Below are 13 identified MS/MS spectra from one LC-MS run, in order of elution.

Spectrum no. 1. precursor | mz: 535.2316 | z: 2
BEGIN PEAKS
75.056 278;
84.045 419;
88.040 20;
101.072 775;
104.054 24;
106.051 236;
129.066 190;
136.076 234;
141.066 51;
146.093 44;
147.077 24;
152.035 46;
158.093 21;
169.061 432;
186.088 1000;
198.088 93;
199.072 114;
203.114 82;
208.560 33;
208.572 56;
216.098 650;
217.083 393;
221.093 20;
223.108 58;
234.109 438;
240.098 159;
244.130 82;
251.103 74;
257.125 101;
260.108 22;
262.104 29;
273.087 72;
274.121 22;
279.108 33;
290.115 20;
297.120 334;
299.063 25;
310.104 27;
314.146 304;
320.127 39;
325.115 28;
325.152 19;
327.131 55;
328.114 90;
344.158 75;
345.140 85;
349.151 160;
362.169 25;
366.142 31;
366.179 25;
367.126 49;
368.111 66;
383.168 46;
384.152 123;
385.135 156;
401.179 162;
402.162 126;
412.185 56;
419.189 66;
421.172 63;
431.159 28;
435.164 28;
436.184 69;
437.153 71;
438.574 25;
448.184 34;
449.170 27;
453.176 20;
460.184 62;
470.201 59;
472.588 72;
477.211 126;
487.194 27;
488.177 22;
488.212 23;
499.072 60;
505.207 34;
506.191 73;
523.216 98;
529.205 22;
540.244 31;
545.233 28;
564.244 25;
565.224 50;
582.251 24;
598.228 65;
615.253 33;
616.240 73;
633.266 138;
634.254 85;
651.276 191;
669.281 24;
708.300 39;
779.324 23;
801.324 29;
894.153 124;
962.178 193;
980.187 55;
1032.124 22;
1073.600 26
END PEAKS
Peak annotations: 106.051 (y1 +S), 234.109 (y2 +Q), 362.169 (y3 +Q), 419.189 (y4 +G), 582.251 (y5 +Y), 669.281 (y6 +S), 186.088 (b2 +GQ), 314.146 (b3 +Q), 401.179 (b4 +S), 488.212 (b5 +S), 651.276 (b6 +Y), 708.300 (b7 +G), 88.040 (y1-H2O), 216.098 (y2-H2O), 217.083 (y2-NH3), 344.158 (y3-H2O), 345.140 (y3-NH3), 402.162 (y4-NH3), 564.244 (y5-H2O), 565.224 (y5-NH3), 169.061 (b2-NH3), 297.120 (b3-NH3), 383.168 (b4-H2O), 384.152 (b4-NH3), 470.201 (b5-H2O), 633.266 (b6-H2O), 634.254 (b6-NH3), 158.093 (a2), 221.093 (internal YG), 223.108 (internal SY-CO), 251.103 (internal SY), 257.125 (internal QQ), 349.151 (internal YGQ), 436.184 (internal SYGQ), 477.211 (internal YGQQ), 84.045 (Q-NH3 immonium), 101.072 (Q immonium), 136.076 (Y immonium)
Matches:
#1 GQQSSYGQQS (99%)

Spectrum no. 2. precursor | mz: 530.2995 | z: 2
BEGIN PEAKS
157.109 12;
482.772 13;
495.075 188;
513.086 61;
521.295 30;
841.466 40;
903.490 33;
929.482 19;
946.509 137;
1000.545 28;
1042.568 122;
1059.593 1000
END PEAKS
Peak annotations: 903.490 (y8), 841.466 (b7), 521.295 (parent-H2O++), 1059.593 (parent)
Matches:
#1 RPTSKRDSL (90%)

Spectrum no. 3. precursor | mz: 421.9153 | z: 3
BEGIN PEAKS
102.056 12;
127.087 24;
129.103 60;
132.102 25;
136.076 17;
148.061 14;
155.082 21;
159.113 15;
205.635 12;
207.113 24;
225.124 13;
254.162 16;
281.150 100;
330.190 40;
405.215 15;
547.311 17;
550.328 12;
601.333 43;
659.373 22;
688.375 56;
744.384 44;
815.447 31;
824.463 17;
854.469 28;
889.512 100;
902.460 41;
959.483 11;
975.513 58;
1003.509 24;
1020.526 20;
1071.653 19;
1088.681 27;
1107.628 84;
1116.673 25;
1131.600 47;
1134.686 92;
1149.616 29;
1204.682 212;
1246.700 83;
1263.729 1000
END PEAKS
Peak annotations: 148.061 (y1 +E), 601.333 (y5), 854.469 (y8 +PGV), 1107.628 (y10 +PR), 254.162 (b2 +RP), 205.635 (b3++ +R), 1116.673 (b10), 547.311 (b5-NH3), 889.512 (b8-NH3), 550.328 (b10-NH3++), 1088.681 (a10), 1263.729 (parent), 102.056 (E immonium)
Matches:
#1 RPRPGVSRPLE (90%)

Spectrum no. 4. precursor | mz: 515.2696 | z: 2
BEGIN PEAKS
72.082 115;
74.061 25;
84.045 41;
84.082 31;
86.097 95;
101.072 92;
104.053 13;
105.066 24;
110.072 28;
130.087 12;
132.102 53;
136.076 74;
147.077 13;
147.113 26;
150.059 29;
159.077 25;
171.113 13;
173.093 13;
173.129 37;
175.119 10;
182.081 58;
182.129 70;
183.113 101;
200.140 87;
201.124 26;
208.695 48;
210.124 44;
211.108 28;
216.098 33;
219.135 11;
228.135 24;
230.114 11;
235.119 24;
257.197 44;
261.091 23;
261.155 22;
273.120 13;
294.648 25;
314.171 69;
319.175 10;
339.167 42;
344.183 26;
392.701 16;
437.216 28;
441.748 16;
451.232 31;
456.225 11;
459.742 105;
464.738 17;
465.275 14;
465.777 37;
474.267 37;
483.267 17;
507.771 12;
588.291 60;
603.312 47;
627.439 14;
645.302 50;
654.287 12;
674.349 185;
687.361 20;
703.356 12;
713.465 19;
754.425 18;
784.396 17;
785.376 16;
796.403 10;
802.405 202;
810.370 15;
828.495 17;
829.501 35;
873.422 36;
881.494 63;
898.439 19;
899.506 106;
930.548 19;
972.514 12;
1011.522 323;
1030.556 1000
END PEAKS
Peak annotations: 132.102 (y1 +L), 474.267 (y4 +RDA), 603.312 (y5 +E), 674.349 (y6 +A), 802.405 (y7 +Q), 228.135 (b2 +QV), 898.439 (b8), 784.396 (y7-H2O), 785.376 (y7-NH3), 392.701 (y7-H2O++), 210.124 (b2-H2O), 211.108 (b2-NH3), 339.167 (b3-NH3), 810.370 (b7-NH3), 101.072 (a1), 200.140 (a2), 72.082 (V immonium), 84.045 (E-H2O immonium), 86.097 (L/I immonium)
Matches:
#1 QVQAERDAL (99%)

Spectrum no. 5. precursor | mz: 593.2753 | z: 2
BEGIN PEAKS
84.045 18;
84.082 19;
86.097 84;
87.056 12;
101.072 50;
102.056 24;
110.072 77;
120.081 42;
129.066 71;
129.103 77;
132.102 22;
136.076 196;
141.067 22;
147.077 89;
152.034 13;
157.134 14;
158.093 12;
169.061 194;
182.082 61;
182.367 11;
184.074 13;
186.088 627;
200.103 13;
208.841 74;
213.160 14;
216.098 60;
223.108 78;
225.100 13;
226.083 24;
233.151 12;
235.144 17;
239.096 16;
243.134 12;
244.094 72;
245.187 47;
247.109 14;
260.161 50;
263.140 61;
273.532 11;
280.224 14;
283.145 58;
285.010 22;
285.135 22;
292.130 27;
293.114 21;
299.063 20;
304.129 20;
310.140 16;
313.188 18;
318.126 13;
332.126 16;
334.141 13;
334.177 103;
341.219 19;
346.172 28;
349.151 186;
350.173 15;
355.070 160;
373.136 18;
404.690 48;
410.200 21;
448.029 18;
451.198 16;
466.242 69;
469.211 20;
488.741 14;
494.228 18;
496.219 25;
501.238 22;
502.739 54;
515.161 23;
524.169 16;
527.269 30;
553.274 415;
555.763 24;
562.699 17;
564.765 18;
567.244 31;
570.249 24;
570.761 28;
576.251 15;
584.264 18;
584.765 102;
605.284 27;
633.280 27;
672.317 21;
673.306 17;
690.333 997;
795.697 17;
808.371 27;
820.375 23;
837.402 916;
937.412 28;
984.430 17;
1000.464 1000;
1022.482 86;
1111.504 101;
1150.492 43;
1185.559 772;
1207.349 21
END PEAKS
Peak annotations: 182.082 (y1 +Y), 310.140 (y2 +Q), 466.242 (y3 +R), 553.274 (y4 +S), 690.333 (y5 +H), 837.402 (y6 +F), 1000.464 (y7 +Y), 564.765 (y8++ +Q), 186.088 (b2 +GQ), 349.151 (b3 +Y), 496.219 (b4 +F), 633.280 (b5 +H), 502.739 (b8++ +SRQ), 292.130 (y2-H2O), 293.114 (y2-NH3), 672.317 (y5-H2O), 673.306 (y5-NH3), 820.375 (y6-NH3), 410.200 (y6-H2O++), 1111.504 (y8-NH3), 555.763 (y8-H2O++), 169.061 (b2-NH3), 332.126 (b3-NH3), 494.228 (b8-NH3++), 158.093 (a2), 605.284 (a5), 584.765 (parent-NH3++), 225.100 (internal HS), 285.135 (internal FH), 84.045 (Q-NH3 immonium), 101.072 (Q immonium), 110.072 (H immonium), 120.081 (F immonium), 136.076 (Y immonium)
Matches:
#1 GQYFHSRQY (99%)

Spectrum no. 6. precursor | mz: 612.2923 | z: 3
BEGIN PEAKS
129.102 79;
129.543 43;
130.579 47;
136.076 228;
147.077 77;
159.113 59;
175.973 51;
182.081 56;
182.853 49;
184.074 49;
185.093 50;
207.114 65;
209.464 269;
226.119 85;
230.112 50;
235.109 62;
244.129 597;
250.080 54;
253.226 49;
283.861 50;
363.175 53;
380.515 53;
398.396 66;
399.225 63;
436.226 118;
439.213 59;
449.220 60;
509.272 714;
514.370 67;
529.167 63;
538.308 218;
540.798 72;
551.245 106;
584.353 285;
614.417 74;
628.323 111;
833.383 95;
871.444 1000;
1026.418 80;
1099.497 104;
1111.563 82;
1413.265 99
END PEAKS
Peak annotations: 147.077 (y1 +Q), 244.129 (y2 +P), 509.272 (y5 +PPA), 871.444 (y8 +PQH), 436.226 (y8++), 235.109 (b2 +YA), 551.245 (b5 +QTS), 833.383 (b8 +PQG), 226.119 (y2-H2O), 207.114 (a2), 185.093 (internal SP), 230.112 (internal QT), 628.323 (internal PQHPPA), 136.076 (Y immonium)
Matches:
#1 YAQTSPQGMPQHPPAPQ (90%)

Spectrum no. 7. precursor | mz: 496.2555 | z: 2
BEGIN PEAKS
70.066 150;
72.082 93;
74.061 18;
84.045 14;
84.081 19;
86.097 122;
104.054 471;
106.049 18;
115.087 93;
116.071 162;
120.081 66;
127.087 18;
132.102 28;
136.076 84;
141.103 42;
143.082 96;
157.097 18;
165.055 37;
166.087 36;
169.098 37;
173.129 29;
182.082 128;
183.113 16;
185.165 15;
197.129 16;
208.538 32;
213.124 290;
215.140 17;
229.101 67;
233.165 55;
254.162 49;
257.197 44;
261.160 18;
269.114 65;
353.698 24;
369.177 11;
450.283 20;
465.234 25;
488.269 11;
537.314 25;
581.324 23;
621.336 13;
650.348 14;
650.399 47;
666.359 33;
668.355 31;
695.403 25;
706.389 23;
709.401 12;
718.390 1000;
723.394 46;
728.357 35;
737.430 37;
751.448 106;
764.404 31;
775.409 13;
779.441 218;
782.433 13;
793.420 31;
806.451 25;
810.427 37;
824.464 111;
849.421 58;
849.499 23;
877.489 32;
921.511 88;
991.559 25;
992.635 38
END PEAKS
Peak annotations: 182.082 (y1 +Y), 269.114 (y2 +S), 465.234 (y4 +PV), 621.336 (y5 +R), 718.390 (y6 +P), 849.421 (y7 +M), 143.082 (b2 +AA), 723.394 (b7), 810.427 (b8 +S), 115.087 (a2), 695.403 (a7), 782.433 (a8), 197.129 (internal PV), 229.101 (internal MP), 254.162 (internal PR), 450.283 (internal PRPV), 537.314 (internal PRPVS), 70.066 (P immonium), 72.082 (V immonium), 104.054 (M immonium), 136.076 (Y immonium)
Matches:
#1 AAMPRPVSY (99%)

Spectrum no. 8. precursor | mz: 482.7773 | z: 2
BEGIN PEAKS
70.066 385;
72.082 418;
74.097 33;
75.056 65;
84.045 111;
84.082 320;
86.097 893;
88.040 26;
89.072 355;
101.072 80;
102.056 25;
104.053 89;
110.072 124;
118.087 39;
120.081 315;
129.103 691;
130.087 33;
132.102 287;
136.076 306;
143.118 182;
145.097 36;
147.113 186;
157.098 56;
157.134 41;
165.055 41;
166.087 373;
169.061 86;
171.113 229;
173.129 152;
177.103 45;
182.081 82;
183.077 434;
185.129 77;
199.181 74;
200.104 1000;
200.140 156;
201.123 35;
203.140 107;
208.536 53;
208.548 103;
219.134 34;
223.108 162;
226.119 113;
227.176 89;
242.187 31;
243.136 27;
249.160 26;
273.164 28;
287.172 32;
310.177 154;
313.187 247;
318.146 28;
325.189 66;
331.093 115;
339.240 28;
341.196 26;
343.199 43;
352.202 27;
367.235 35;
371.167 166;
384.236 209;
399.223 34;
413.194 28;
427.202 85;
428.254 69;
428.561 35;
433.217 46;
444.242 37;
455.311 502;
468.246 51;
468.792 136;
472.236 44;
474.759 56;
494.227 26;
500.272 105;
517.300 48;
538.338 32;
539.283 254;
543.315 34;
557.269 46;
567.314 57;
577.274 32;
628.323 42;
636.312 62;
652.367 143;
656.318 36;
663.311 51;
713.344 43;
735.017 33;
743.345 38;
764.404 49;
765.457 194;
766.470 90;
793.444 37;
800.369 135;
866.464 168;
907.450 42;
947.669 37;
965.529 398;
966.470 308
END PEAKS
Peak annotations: 182.081 (y1 +Y), 310.177 (y2 +K), 468.246 (y4 +SA), 539.283 (y5 +A), 652.367 (y6 +I), 765.457 (y7 +L), 200.104 (b2 +AQ), 313.187 (b3 +L), 183.077 (b2-NH3), 567.314 (b6-NH3), 287.172 (internal SAK), 343.199 (internal IASA), 84.045 (Q-NH3 immonium), 84.082 (K-NH3 immonium), 86.097 (L/I immonium), 101.072 (Q immonium), 136.076 (Y immonium)
Matches:
#1 AQLIASAKY (99%)
Further peaks fit a co-eluting peptide: SPRMPSSGF [z=2] - 166.087 (y1), 223.108 (y2), 341.196 (b3), 472.236 (b4), 494.227 (y5), 656.318 (b6), 800.369 (b8)

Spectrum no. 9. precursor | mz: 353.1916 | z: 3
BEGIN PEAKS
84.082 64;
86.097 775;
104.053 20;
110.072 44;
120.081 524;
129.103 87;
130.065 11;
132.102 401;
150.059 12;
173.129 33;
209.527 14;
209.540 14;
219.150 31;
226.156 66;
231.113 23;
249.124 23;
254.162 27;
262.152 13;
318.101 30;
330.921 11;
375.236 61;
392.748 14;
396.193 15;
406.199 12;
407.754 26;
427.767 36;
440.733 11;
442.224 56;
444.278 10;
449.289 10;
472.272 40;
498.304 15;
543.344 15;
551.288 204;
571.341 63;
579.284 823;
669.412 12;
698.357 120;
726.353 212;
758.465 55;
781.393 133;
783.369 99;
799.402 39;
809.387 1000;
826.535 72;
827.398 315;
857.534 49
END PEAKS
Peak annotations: 132.102 (y1 +L), 254.162 (b2 +RP), 442.224 (b4 +MG), 579.284 (b5 +H), 726.353 (b6 +F), 827.398 (b7 +T), 809.387 (b7-H2O), 551.288 (a5), 698.357 (a6), 799.402 (a7), 231.113 (internal FT-H2O), 249.124 (internal FT), 86.097 (L/I immonium), 104.053 (M immonium), 110.072 (H immonium), 120.081 (F immonium)
Matches:
#1 RPMGHFTVL (99%)

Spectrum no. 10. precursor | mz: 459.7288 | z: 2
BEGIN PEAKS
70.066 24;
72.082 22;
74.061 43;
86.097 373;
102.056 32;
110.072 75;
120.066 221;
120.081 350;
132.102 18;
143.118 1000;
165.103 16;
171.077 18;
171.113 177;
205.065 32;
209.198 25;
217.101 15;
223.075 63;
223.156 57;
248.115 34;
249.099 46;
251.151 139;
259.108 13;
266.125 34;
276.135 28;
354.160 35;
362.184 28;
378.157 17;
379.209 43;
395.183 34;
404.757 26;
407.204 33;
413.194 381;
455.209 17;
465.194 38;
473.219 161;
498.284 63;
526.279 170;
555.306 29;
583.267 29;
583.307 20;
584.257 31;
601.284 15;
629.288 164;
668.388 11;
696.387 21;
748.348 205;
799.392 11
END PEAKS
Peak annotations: 120.066 (y1 +T), 223.075 (y2 +C), 473.219 (y4 +HI), 601.284 (y5 +Q), 748.348 (y6 +F), 171.113 (b2 +GL), 583.307 (b5 +FQH), 696.387 (b6 +I), 799.392 (b7 +C), 102.056 (y1-H2O), 205.065 (y2-H2O), 455.209 (y4-H2O), 583.267 (y5-H2O), 584.257 (y5-NH3), 143.118 (a2), 555.306 (a5), 668.388 (a6), 217.101 (internal IC), 223.156 (internal HI-CO), 251.151 (internal HI), 266.125 (internal QH), 276.135 (internal FQ), 354.160 (internal HIC), 379.209 (internal QHI), 413.194 (internal FQH), 526.279 (internal LFQH), 74.061 (T immonium), 86.097 (L/I immonium), 110.072 (H immonium), 120.081 (F immonium)
Matches:
#1 GLFQHICT (99%)

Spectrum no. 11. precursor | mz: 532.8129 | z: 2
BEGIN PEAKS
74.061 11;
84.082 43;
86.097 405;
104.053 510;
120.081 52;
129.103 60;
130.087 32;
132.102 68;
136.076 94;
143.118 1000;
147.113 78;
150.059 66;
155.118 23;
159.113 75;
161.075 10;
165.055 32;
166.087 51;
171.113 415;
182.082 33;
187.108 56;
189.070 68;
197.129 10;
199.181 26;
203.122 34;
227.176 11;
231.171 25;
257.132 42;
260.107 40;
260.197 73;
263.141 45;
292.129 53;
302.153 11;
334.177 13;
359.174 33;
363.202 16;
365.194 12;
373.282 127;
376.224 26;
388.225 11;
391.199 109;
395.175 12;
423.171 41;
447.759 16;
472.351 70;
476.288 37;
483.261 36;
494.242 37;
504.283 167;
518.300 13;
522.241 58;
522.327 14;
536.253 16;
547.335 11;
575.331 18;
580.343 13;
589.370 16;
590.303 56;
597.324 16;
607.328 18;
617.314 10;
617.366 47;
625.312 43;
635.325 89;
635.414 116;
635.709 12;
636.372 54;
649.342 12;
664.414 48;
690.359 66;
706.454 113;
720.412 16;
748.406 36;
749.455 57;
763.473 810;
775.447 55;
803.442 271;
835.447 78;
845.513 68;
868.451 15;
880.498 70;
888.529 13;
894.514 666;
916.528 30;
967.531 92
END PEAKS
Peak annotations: 147.113 (y1 +K), 260.197 (y2 +L), 373.282 (y3 +L), 472.351 (y4 +V), 635.414 (y5 +Y), 706.454 (y6 +A), 763.473 (y7 +G), 894.514 (y8 +M), 447.759 (y8++), 171.113 (b2 +AV), 302.153 (b3 +M), 359.174 (b4 +G), 129.103 (y1-H2O), 130.087 (y1-NH3), 143.118 (a2), 161.075 (internal MG-CO), 189.070 (internal MG), 199.181 (internal LL-CO), 227.176 (internal LL), 260.107 (internal MGA), 263.141 (internal YV), 292.129 (internal GAY), 334.177 (internal AYV), 376.224 (internal YVL), 391.199 (internal GAYV), 423.171 (internal MGAY), 84.082 (K-NH3 immonium), 86.097 (L/I immonium), 104.053 (M immonium), 136.076 (Y immonium)
Matches:
#1 AVMGAYVLLK (99%)

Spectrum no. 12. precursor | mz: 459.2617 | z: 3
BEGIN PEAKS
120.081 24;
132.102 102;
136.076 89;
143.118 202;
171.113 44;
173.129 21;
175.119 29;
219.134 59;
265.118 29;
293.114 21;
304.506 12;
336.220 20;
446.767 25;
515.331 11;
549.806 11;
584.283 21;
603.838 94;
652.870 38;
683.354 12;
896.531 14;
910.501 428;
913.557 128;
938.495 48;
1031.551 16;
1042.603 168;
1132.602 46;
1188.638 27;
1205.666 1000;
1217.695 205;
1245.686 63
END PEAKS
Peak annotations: 175.119 (y1 +R), 515.331 (y4 +ILN), 336.220 (y5++ +R), 913.557 (y7 +LE), 1042.603 (y8 +E), 1205.666 (y9 +Y), 652.870 (y10++ +V), 171.113 (b2 +AV), 896.531 (y7-NH3), 1188.638 (y9-NH3), 143.118 (a2), 265.118 (internal YE-CO), 293.114 (internal YE), 136.076 (Y immonium)
Matches:
#1 AVYELERILNR (99%)

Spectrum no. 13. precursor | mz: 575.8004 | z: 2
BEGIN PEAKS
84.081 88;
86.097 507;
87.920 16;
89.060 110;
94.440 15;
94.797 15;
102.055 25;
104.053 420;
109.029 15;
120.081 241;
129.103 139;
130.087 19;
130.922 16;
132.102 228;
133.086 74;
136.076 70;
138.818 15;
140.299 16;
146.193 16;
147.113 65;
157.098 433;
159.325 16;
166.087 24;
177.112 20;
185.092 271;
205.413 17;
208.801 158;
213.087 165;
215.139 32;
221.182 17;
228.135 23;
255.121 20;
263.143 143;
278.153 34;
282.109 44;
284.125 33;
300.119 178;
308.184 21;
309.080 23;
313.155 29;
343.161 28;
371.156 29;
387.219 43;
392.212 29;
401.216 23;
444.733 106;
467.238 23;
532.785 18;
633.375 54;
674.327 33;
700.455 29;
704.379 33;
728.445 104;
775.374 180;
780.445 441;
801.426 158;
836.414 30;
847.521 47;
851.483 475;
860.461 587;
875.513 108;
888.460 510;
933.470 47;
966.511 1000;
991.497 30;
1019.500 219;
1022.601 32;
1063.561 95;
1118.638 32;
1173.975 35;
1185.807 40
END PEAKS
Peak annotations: 132.102 (y1 +L), 263.143 (y2 +M), 633.375 (y5 +RTL), 780.445 (y6 +F), 851.483 (y7 +A), 966.511 (y8 +D), 1063.561 (y9 +P), 185.092 (b2 +SP), 300.119 (b3 +D), 371.156 (b4 +A), 674.327 (b6 +FR), 775.374 (b7 +T), 888.460 (b8 +L), 444.733 (b8++), 1019.500 (b9 +M), 308.184 (y5-H2O++), 282.109 (b3-H2O), 157.098 (a2), 343.161 (a4), 860.461 (a8), 213.087 (internal PD), 215.139 (internal TL), 284.125 (internal PDA), 86.097 (L/I immonium), 104.053 (M immonium), 120.081 (F immonium)
Matches:
#1 SPDAFRTLML (99%)

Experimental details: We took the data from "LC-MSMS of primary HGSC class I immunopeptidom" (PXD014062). The origin of the sample is Homo sapiens. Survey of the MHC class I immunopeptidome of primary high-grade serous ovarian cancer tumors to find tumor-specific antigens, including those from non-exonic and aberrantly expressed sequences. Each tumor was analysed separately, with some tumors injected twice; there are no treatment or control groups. Tumor homogenized in CHAPS lysis buffer; MHC class I peptides immunoprecipitated with W6/32 antibody beads, dried; nano-LC C18 56-min gradient on Q Exactive HF, data-dependent top-20 MS/MS. Sample conditions: material: ovarian tumor tissue; clinical group: high-grade serous ovarian carcinoma; extract: MHC class I immunoprecipitated peptides (W6/32). Prep note: protease digestion skipped. The measurements were made on Q Exactive HF.